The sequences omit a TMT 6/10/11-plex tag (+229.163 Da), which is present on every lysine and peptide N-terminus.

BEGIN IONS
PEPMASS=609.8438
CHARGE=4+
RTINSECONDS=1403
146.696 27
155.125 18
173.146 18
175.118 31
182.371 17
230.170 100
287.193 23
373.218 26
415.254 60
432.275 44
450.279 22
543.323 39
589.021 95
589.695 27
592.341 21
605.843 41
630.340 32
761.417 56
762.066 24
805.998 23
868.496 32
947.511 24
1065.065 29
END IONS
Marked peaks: 175.12 y1 +R, 373.22 y3 +PT, 450.28 y7³⁺, 868.50 y10²⁺ +EEE, 947.51 y12²⁺ +SA, 287.19 b1 +G, 415.25 b2 +Q, 630.34 b4 +QS, 230.17 intact tag
Assignment: GQQSAEEENFKKPTR - confident, 99%
Modifications: only the fixed ones
Chemical formula: C97[13C]12H177N26[15N]3O33
Mass error: +3.4 ppm
Matched intensity: 42%
Bonds covered: 8 of 14
Protein: Mortality factor 4-like protein 2 (MORF4L2, Q15014)
Protein positions: 12-26
Organism: Homo sapiens
Precursor neutral mass: 2435.346 Da
Order taken from the database: N9-K12, P13-T14

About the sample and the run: Species listed for the study: Homo sapiens and Rattus norvegicus. The proteins had been digested by Arg-C. Acquisition details: instrument Orbitrap Fusion Lumos, fragmentation HCD.